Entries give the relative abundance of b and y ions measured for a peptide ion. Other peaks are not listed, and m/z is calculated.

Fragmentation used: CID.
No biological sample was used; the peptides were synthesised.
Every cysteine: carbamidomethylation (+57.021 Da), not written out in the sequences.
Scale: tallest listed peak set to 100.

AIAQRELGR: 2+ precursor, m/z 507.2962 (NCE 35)
	m/z 175.119, height 25.07, ion y1
	m/z 185.128, height 22.96, ion b2
	m/z 232.140, height 13.17, ion y2
	m/z 256.166, height 5.14, ion b3
	m/z 315.688, height 3.50, ion y5++
	m/z 335.188, height 0.49, ion b6++
	m/z 345.224, height 100.00, ion y3
	m/z 379.717, height 6.28, ion y6++
	m/z 384.224, height 4.40, ion b4
	m/z 391.730, height 3.40, ion b7++
	m/z 415.236, height 27.29, ion y7++
	m/z 420.240, height 1.46, ion b8++
	m/z 471.778, height 6.78, ion y8++
	m/z 474.267, height 39.48, ion y4
	m/z 540.325, height 19.92, ion b5
	m/z 630.368, height 3.11, ion y5
	m/z 669.368, height 86.82, ion b6
	m/z 758.427, height 1.48, ion y6
	m/z 782.452, height 22.24, ion b7
	m/z 829.464, height 6.85, ion y7
	m/z 839.473, height 51.46, ion b8
	m/z 942.548, height 0.11, ion y8

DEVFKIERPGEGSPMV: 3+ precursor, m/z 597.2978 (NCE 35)
	m/z 245.077, height 1.53, ion b2
	m/z 249.127, height 0.50, ion y2
	m/z 310.158, height 0.16, ion b5++
	m/z 344.145, height 0.89, ion b3
	m/z 346.180, height 2.78, ion y3
	m/z 431.221, height 0.24, ion b7++
	m/z 433.212, height 0.35, ion y4
	m/z 465.229, height 0.34, ion y9++
	m/z 490.233, height 0.43, ion y5
	m/z 491.214, height 0.88, ion b4
	m/z 509.272, height 3.72, ion b8++
	m/z 529.750, height 1.06, ion y10++
	m/z 557.798, height 1.00, ion b9++
	m/z 586.292, height 1.32, ion y11++
	m/z 586.309, height 1.32, ion b10++
	m/z 619.276, height 0.18, ion y6
	m/z 619.309, height 0.18, ion b5
	m/z 650.340, height 1.42, ion y12++
	m/z 650.830, height 1.42, ion b11++
	m/z 676.297, height 0.08, ion y7
	m/z 679.341, height 0.42, ion b12++
	m/z 722.857, height 18.31, ion b13++
	m/z 723.874, height 9.61, ion y13++
	m/z 732.393, height 0.38, ion b6
	m/z 771.383, height 4.45, ion b14++
	m/z 773.350, height 9.19, ion y8
	m/z 773.408, height 9.19, ion y14++
	m/z 836.904, height 100.00, ion b15++
	m/z 837.930, height 40.87, ion y15++
	m/z 861.435, height 0.20, ion b7
	m/z 929.451, height 0.13, ion y9
	m/z 1017.536, height 0.10, ion b8
	m/z 1058.494, height 0.10, ion y10
	m/z 1171.578, height 0.02, ion y11
	m/z 1171.611, height 0.02, ion b10
	m/z 1299.673, height 0.01, ion y12
	m/z 1444.707, height 0.01, ion b13

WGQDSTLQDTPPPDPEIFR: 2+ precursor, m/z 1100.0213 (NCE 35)
	m/z 322.187, height 0.42, ion y2
	m/z 372.167, height 0.67, ion b3
	m/z 435.271, height 3.78, ion y3
	m/z 487.194, height 2.65, ion b4
	m/z 564.314, height 0.52, ion y4
	m/z 574.226, height 1.01, ion b5
	m/z 642.317, height 0.46, ion y11++
	m/z 661.367, height 59.33, ion y5
	m/z 675.273, height 0.78, ion b6
	m/z 762.888, height 0.41, ion y13++
	m/z 776.394, height 1.20, ion y6
	m/z 788.357, height 2.61, ion b7
	m/z 813.412, height 0.50, ion y14++
	m/z 873.446, height 5.60, ion y7
	m/z 914.442, height 0.66, ion y16++
	m/z 916.416, height 5.22, ion b8
	m/z 970.499, height 19.85, ion y8
	m/z 978.471, height 2.40, ion y17++
	m/z 1006.982, height 0.76, ion y18++
	m/z 1031.443, height 16.13, ion b9
	m/z 1067.552, height 100.00, ion y9
	m/z 1132.491, height 20.85, ion b10
	m/z 1168.600, height 20.51, ion y10
	m/z 1229.543, height 4.56, ion b11
	m/z 1283.627, height 10.69, ion y11
	m/z 1326.596, height 1.36, ion b12
	m/z 1411.685, height 10.68, ion y12
	m/z 1423.649, height 0.54, ion b13
	m/z 1524.769, height 4.27, ion y13
	m/z 1538.676, height 28.66, ion b14
	m/z 1625.817, height 1.77, ion y14
	m/z 1635.729, height 0.27, ion b15
	m/z 1712.849, height 3.10, ion y15
	m/z 1764.771, height 1.34, ion b16
	m/z 1827.876, height 1.16, ion y16
	m/z 1877.855, height 1.36, ion b17

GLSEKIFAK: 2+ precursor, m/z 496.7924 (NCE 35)
	m/z 147.113, height 3.03, ion y1
	m/z 171.113, height 8.15, ion b2
	m/z 218.150, height 7.27, ion y2
	m/z 258.145, height 4.53, ion b3
	m/z 303.702, height 0.67, ion y5++
	m/z 365.218, height 13.48, ion y3
	m/z 368.224, height 1.15, ion y6++
	m/z 387.187, height 2.44, ion b4
	m/z 388.221, height 0.39, ion b7++
	m/z 411.740, height 100.00, ion y7++
	m/z 468.282, height 9.14, ion y8++
	m/z 478.302, height 19.15, ion y4
	m/z 515.282, height 2.74, ion b5
	m/z 606.397, height 20.40, ion y5
	m/z 628.366, height 9.58, ion b6
	m/z 735.440, height 15.09, ion y6
	m/z 775.435, height 8.79, ion b7
	m/z 822.472, height 52.49, ion y7
	m/z 846.472, height 20.06, ion b8
	m/z 935.556, height 0.03, ion y8

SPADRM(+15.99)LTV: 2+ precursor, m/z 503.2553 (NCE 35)
	m/z 185.092, height 4.73, ion b2
	m/z 219.134, height 16.37, ion y2
	m/z 256.129, height 3.96, ion b3
	m/z 264.132, height 0.08, ion b5++
	m/z 318.181, height 0.06, ion y5++
	m/z 332.218, height 0.78, ion y3
	m/z 337.650, height 1.95, ion b6++
	m/z 371.156, height 6.73, ion b4
	m/z 394.192, height 9.08, ion b7++
	m/z 411.213, height 4.29, ion y7++
	m/z 444.716, height 100.00, ion b8++
	m/z 459.739, height 20.37, ion y8++
	m/z 479.253, height 1.22, ion y4
	m/z 527.257, height 2.74, ion b5
	m/z 635.354, height 4.12, ion y5
	m/z 674.293, height 4.46, ion b6
	m/z 750.381, height 9.44, ion y6
	m/z 787.377, height 34.77, ion b7
	m/z 821.419, height 12.45, ion y7
	m/z 888.424, height 7.84, ion b8
	m/z 918.471, height 0.34, ion y8

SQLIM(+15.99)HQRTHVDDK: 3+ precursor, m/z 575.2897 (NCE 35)
	m/z 189.087, height 0.07, ion y3++
	m/z 216.098, height 10.51, ion b2
	m/z 238.621, height 0.06, ion y4++
	m/z 262.140, height 19.71, ion y2
	m/z 307.151, height 0.10, ion y5++
	m/z 329.182, height 4.46, ion b3
	m/z 357.674, height 0.06, ion y6++
	m/z 363.684, height 0.25, ion b6++
	m/z 377.167, height 1.60, ion y3
	m/z 435.725, height 0.86, ion y7++
	m/z 442.266, height 0.97, ion b4
	m/z 476.235, height 1.42, ion y4
	m/z 499.754, height 2.35, ion y8++
	m/z 505.764, height 1.32, ion b8++
	m/z 556.287, height 2.26, ion b9++
	m/z 568.284, height 4.12, ion y9++
	m/z 589.301, height 0.56, ion b5
	m/z 613.294, height 0.74, ion y5
	m/z 624.817, height 4.86, ion b10++
	m/z 641.802, height 9.75, ion y10++
	m/z 674.351, height 3.09, ion b11++
	m/z 698.344, height 24.74, ion y11++
	m/z 714.342, height 3.02, ion y6
	m/z 726.360, height 1.46, ion b6
	m/z 731.865, height 100.00, ion b12++
	m/z 754.886, height 66.36, ion y12++
	m/z 789.378, height 17.72, ion b13++
	m/z 818.915, height 0.14, ion y13++
	m/z 854.419, height 0.81, ion b7
	m/z 870.443, height 0.30, ion y7
	m/z 998.501, height 0.30, ion y8
	m/z 1010.520, height 0.27, ion b8
	m/z 1111.568, height 0.12, ion b9
	m/z 1135.560, height 0.43, ion y9
	m/z 1248.627, height 0.51, ion b10

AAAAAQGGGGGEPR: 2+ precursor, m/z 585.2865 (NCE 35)
	m/z 175.119, height 3.38, ion y1
	m/z 214.119, height 7.82, ion b3
	m/z 272.172, height 35.62, ion y2
	m/z 285.156, height 17.61, ion b4
	m/z 315.154, height 6.82, ion y7++
	m/z 356.193, height 24.63, ion b5
	m/z 407.694, height 8.92, ion y9++
	m/z 443.212, height 2.01, ion y10++
	m/z 458.236, height 20.35, ion y4
	m/z 478.731, height 12.98, ion y11++
	m/z 484.251, height 58.25, ion b6
	m/z 514.249, height 20.30, ion y12++
	m/z 515.257, height 28.69, ion y5
	m/z 541.273, height 35.72, ion b7
	m/z 598.294, height 3.12, ion b8
	m/z 629.300, height 23.29, ion y7
	m/z 655.316, height 1.95, ion b9
	m/z 686.322, height 100.00, ion y8
	m/z 712.337, height 20.98, ion b10
	m/z 769.359, height 7.70, ion b11
	m/z 814.380, height 56.49, ion y9
	m/z 885.417, height 25.93, ion y10
	m/z 898.401, height 46.04, ion b12
	m/z 956.454, height 12.41, ion y11
	m/z 1027.492, height 11.11, ion y12

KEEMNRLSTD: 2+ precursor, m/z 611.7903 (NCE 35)
	m/z 235.092, height 7.50, ion y2
	m/z 258.145, height 6.07, ion b2
	m/z 296.158, height 0.38, ion y5++
	m/z 322.124, height 2.67, ion y3
	m/z 353.180, height 0.47, ion y6++
	m/z 387.187, height 6.02, ion b3
	m/z 394.690, height 4.50, ion b6++
	m/z 418.700, height 0.27, ion y7++
	m/z 435.209, height 1.49, ion y4
	m/z 451.232, height 10.30, ion b7++
	m/z 483.221, height 0.77, ion y8++
	m/z 518.228, height 6.48, ion b4
	m/z 545.271, height 26.39, ion b9++
	m/z 547.743, height 0.80, ion y9++
	m/z 591.310, height 9.91, ion y5
	m/z 632.271, height 1.76, ion b5
	m/z 705.353, height 26.44, ion y6
	m/z 788.372, height 13.33, ion b6
	m/z 836.393, height 44.51, ion y7
	m/z 901.456, height 14.27, ion b7
	m/z 965.436, height 88.28, ion y8
	m/z 988.488, height 6.98, ion b8
	m/z 1089.536, height 0.31, ion b9
	m/z 1094.478, height 100.00, ion y9

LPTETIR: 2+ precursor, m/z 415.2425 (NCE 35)
	m/z 175.119, height 1.30, ion y1
	m/z 211.144, height 9.44, ion b2
	m/z 288.203, height 1.00, ion y2
	m/z 310.174, height 4.92, ion y5++
	m/z 312.192, height 1.22, ion b3
	m/z 358.701, height 100.00, ion y6++
	m/z 389.251, height 5.75, ion y3
	m/z 441.234, height 1.00, ion b4
	m/z 518.293, height 5.68, ion y4
	m/z 542.282, height 0.44, ion b5
	m/z 619.341, height 28.52, ion y5
	m/z 655.366, height 0.57, ion b6
	m/z 716.394, height 11.30, ion y6